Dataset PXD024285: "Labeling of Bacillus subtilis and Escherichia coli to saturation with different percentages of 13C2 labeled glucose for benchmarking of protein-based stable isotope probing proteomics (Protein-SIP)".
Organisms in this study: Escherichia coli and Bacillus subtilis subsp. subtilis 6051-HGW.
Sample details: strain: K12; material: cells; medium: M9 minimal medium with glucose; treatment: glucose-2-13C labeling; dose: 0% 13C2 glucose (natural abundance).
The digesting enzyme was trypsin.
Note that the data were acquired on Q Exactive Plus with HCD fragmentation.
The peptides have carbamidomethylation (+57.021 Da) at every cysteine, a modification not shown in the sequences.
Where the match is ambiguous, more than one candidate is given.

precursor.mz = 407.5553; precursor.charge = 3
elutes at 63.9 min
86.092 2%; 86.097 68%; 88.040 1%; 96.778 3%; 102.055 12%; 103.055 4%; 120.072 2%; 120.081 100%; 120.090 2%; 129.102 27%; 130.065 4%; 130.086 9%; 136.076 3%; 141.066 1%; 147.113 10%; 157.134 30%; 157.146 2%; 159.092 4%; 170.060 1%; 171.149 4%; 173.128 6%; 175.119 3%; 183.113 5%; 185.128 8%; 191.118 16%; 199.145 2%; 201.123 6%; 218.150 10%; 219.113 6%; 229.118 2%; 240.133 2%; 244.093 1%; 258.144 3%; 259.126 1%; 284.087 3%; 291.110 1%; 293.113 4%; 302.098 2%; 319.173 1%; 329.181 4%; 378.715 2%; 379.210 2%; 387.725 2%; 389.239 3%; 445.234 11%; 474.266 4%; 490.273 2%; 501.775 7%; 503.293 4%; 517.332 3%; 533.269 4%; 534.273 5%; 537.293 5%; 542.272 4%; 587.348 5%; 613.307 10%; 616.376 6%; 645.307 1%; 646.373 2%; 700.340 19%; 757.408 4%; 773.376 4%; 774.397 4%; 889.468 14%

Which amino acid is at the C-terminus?
K (lysine).

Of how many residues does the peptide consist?
Residues: 10.

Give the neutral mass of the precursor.
Applying (m/z − 1.00728) × 3 yields 1219.644 Da.

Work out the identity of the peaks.
147.113 y1 +K, 389.239 y3 +LE, 517.332 y4 +K, 646.373 y5 +E, 387.725 y6++ +Q, 889.468 y7 +D, 445.234 y7++, 501.775 y8++ +I, 537.293 y9++ +A, 219.113 b2 +FA, 129.102 y1-H2O, 130.086 y1-NH3, 258.144 y2-H2O, 259.126 y2-NH3, 757.408 y6-NH3, 378.715 y6-H2O++, 379.210 y6-NH3++, 191.118 a2, 157.134 int(AI-CO), 185.128 int(AI), 201.123 int(ID-CO), 229.118 int(ID), 244.093 int(DQ), 86.097 imm. L/I, 88.040 imm. D, 102.055 imm. E, 120.081 imm. F

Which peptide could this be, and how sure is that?
1. FAIDQEKLEK | confident, 99%

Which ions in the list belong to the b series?
b2.

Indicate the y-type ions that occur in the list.
y1, y3, y4, y5, y6, y7, y8 and y9.